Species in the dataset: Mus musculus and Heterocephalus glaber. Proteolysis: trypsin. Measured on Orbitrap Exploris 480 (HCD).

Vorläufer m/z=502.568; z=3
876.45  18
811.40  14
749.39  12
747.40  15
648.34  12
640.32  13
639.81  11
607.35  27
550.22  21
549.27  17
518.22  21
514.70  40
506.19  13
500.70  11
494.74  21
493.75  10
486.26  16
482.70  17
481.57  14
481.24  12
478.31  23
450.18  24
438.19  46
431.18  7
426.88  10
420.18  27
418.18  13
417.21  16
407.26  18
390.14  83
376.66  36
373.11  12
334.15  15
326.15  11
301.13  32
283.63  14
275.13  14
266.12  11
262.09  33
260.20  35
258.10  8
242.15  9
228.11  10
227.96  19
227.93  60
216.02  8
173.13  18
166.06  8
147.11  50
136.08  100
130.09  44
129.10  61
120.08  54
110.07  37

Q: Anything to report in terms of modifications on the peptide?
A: Yes, namely oxidation on M7.

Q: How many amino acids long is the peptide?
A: The peptide is 12 residues long.

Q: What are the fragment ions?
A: 147.11 [y1 +K] | 260.20 [y2 +L] | 407.26 [y3 +F] | 478.31 [y4 +A] | 607.35 [y5 +E] | 811.40 [y7 +GM[+15.9949]] | 301.13 [b2 +YH] | 438.19 [b3 +H] | 283.63 [b4++ +Q] | 376.66 [b6++ +EG] | 450.18 [b7++ +M[+15.9949]] | 514.70 [b8++ +E] | 550.22 [b9++ +A] | 129.10 [y1-H2O] | 130.09 [y1-NH3] | 747.40 [y7-CH4SO] | 876.45 [y8-CH4SO] | 420.18 [b3-H2O] | 266.12 [HQ internal] | 275.13 [HH internal] | 110.07 [imm. H] | 120.08 [imm. F] | 136.08 [imm. Y]

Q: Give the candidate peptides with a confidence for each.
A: YHHQEGM[+15.9949]EAFLK (99%)

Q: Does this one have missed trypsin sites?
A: It has none.

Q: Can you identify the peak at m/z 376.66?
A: That's b6++ at m/z 376.66, in other words the first 6 residues (YHHQEG), charge 2+.